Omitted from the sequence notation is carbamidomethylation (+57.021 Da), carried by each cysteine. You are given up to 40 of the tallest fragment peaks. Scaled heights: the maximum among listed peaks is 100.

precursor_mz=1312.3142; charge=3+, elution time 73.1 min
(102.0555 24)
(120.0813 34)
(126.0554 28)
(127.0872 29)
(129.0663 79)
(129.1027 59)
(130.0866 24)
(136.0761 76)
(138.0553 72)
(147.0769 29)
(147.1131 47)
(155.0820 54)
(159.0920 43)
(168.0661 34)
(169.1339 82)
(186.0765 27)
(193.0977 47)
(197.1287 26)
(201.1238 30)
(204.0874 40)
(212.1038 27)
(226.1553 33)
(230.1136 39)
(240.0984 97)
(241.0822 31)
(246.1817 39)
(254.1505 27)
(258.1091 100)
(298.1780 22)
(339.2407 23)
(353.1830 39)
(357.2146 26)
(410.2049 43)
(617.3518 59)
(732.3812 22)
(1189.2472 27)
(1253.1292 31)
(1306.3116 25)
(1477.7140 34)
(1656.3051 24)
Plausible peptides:
  EQLGPVTQEFWDNLEKETEGLRQEMSKDLEEVK (toss-up)
Annotated peaks: 258.1091 b2+ | 240.0984 b2-H2O+ | 169.1339 int. PV-CO | 617.3518 y5+ | 129.1027 y1-H2O+ | 155.0820 int. GP | 147.1131 y1+ | 159.0920 imm W | 410.2049 b4-H2O+ | 353.1830 b3-H2O+ | 246.1817 y2+ | 230.1136 a2+ | 120.0813 imm F | 241.0822 b2-NH3+ | 1253.1292 y21++ | 201.1238 int. VT | 127.0872 int. GP-CO | 254.1505 int. GPV | 197.1287 int. PV | 357.2146 y3-H2O+ | 1306.3116 precursor-H2O+++ | 130.0866 y1-NH3+ | 1656.3051 y27++ | 102.0555 a1+ | 298.1780 int. PVT | 732.3812 y6+

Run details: Species: Homo sapiens. Conditions of this sample: material: plasma; extract: strong anion exchange eluate, 1.6 M NaCl, chondroitinase ABC; method: Q Exactive, HCD. Cleavage enzyme: trypsin. Fragmentation was done with HCD.